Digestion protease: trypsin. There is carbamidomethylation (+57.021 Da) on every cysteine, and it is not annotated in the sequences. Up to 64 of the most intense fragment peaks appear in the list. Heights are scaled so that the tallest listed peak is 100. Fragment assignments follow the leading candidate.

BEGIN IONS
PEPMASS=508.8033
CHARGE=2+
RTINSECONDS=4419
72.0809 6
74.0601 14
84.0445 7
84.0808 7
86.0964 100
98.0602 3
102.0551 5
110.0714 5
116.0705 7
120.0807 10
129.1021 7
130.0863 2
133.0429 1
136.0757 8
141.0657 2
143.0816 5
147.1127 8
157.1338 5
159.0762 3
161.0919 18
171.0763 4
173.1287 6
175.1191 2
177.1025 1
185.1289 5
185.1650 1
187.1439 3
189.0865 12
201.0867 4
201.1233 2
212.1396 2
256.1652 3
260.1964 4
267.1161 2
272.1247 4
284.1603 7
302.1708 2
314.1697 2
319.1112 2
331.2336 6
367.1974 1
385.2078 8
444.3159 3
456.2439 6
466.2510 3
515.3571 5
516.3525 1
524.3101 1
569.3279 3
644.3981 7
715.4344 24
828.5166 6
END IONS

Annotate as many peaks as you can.
a1 74.0601; immonium E-18 84.0445; immonium K-17 84.0808; immonium L/I 86.0964; immonium E 102.0551; y1-18 129.1021; y1-17 130.0863; y1 147.1127; internal IA-28 157.1338; a2 161.0919; b2-18 171.0763; internal SI-28 173.1287; internal IA 185.1289; b2 189.0865; internal AE 201.0867; internal SI 201.1233; internal ALA 256.1652; y2 260.1964; internal AEA 272.1247; b3-18 284.1603; b3 302.1708; internal IAE 314.1697; y3 331.2336; internal IAEA 385.2078; y4 444.3159; y5 515.3571; y6 644.3981; y7 715.4344; y8 828.5166

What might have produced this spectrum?
#1 TSIAEALALK: 0.99

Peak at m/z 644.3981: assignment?
The identity of the m/z 644.3981 peak is y6: the last 6 residues (EALALK), charge 1+.

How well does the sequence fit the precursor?
The theoretical m/z is 508.8030, which gives an error of +0.7 ppm.